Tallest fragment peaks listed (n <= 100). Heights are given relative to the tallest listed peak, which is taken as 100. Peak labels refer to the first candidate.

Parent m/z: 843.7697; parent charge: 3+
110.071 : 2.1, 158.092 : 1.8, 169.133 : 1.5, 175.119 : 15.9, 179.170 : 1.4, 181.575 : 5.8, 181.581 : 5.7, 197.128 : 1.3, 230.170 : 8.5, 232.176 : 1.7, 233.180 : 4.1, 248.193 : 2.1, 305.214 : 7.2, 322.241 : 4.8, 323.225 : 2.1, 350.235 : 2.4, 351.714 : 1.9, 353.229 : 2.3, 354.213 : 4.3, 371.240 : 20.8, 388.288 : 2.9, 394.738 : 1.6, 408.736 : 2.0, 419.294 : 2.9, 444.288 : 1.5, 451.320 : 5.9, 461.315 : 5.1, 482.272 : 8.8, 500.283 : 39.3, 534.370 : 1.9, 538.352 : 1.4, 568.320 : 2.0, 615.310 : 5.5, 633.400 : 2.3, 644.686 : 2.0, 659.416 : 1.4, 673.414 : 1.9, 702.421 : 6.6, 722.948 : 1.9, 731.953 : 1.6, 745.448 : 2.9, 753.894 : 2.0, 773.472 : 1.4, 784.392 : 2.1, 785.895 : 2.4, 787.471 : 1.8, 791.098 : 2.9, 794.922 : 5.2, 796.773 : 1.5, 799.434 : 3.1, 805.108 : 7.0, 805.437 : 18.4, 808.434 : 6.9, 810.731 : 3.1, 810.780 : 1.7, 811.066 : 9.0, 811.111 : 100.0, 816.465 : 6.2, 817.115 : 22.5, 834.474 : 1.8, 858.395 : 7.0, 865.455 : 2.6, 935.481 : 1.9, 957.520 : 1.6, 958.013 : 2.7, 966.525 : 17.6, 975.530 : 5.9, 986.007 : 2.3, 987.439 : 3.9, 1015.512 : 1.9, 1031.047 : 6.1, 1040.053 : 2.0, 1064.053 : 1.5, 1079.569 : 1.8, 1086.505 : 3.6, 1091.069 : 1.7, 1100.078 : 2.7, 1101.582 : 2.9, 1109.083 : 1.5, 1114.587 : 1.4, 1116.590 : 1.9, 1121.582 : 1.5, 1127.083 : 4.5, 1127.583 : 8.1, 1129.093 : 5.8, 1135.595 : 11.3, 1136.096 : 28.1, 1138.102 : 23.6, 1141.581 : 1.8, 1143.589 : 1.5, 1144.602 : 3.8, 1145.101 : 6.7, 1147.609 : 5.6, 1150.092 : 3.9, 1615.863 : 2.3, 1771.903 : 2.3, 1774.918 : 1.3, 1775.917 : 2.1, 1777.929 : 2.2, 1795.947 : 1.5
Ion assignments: 175.119 [y1]; 371.240 [y3]; 500.283 [y4]; 615.310 [y5]; 858.395 [y7]; 987.439 [y8]; 1086.505 [y9]; 1615.863 [y11]; 808.434 [y11^2+]; 865.455 [y12^2+]; 461.315 [b1]; 633.400 [b3]; 1015.512 [b12^2+]; 158.092 [y1-NH3]; 353.229 [y3-H2O]; 354.213 [y3-NH3]; 482.272 [y4-H2O]; 799.434 [y11-H2O^2+]; 935.481 [y14-H3PO4^2+]; 986.007 [y15-H3PO4^2+]; 702.421 [b4-H3PO4]; 351.714 [b4-H3PO4^2+]; 816.465 [b5-H3PO4]; 408.736 [b5-H3PO4^2+]; 673.414 [b7-H3PO4^2+]; 722.948 [b8-H3PO4^2+]; 787.471 [b9-H3PO4^2+]; 966.525 [b12-H3PO4^2+]; 1031.047 [b13-H3PO4^2+]; 1079.569 [b14-H3PO4^2+]; 534.370 [a2]; 811.111 [precursor-H3PO4^3+]; 169.133 [int. PV-CO]; 197.128 [int. PV]; 305.214 [cleaved tag]
Peptide matches:
1) (+304.21)-RTAS(+79.97)NPK(+304.21)VENEDEPVR (98%)
Molecular formula: C91[13C]14H176N27[15N]4O38P | Calculated monoisotopic mass: 2528.2881 Da | Precursor error: -0.3 ppm | Share of listed intensity explained: 51% | Bond coverage: 11 of 15 | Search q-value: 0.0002 | From protein: Isoform 2 of Phosphatidylinositol 4-kinase beta (Pi4kb, Q8BKC8-2) | Order not shown by the fragments: T2-A3, P6-K7, N10-E11, P14-V15

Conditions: Species of origin: Mus musculus. Digestion of the proteins employed trypsin. Acquired on Orbitrap Eclipse with HCD.